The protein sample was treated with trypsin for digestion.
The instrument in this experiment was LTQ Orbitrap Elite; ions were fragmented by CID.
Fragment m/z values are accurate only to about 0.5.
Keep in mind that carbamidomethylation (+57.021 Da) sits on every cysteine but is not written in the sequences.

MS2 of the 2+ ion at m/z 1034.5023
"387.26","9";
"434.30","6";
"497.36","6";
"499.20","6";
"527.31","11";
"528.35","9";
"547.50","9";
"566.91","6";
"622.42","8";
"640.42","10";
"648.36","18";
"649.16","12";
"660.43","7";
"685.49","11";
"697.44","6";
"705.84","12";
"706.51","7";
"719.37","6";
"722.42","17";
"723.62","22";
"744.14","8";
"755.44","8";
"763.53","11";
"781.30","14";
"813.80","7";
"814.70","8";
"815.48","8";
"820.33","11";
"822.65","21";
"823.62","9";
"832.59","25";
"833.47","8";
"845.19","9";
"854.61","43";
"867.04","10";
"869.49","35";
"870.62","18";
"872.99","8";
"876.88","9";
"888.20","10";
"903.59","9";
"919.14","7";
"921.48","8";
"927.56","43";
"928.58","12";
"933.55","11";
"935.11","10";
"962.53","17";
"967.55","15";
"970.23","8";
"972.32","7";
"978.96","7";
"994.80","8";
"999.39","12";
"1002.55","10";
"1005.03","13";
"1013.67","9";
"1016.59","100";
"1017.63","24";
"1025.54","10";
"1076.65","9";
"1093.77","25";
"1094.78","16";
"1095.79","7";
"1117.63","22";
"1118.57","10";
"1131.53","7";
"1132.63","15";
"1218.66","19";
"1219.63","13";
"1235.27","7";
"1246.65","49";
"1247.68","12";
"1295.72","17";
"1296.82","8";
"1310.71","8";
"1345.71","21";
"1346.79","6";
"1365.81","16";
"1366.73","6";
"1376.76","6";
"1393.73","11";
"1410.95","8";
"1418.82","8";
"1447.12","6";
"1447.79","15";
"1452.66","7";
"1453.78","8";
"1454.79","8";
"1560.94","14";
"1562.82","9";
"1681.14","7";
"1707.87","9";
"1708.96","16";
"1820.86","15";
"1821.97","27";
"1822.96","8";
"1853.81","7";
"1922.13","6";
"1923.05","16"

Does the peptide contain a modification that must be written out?
Yes, the peptide is modified: cyclisation to pyroglutamate on the N-terminus.

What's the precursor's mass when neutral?
Multiplying (m/z − 1.00728) by 2 gives a neutral mass of 2066.990 Da.

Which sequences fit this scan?
(pyro)-QFQGTLDSDRDVTNFLTK
Probability correct: 99%
Close rivals: -

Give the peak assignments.
387.26	b3
527.31	b5-H2O
547.50	y9(2+)
622.42	y5
640.42	b6-H2O
648.36	y11(2+)
706.51	y6-NH3
723.62	y6
755.44	b7-H2O
822.65	y7
823.62	y7 M+1
832.59	a8 or y15-H2O(2+)
854.61	b15(2+)
970.23	y17-H2O(2+)
978.96	y17(2+)
1025.54	parent-H2O(2+)
1076.65	y9-NH3
1093.77	y9
1094.78	y9 M+1
1131.53	b10
1246.65	b11
1247.68	b11 M+1
1295.72	y11
1296.82	y11 M+1
1345.71	b12
1346.79	b12 M+1
1393.73	y12-NH3
1410.95	y12
1418.82	a13
1560.94	b14
1707.87	b15
1820.86	b16
1922.13	b17

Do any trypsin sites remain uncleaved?
Missed sites: 1, after R10.

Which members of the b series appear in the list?
b3, b10, b11, b12, b14, b15, b16 and b17.

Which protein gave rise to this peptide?
Retinoic acid early-inducible protein 1 domain-containing protein (LOC119875938, A0A8P0N3M4), residues 253 to 270 (not unique: other genes encoding it, 3).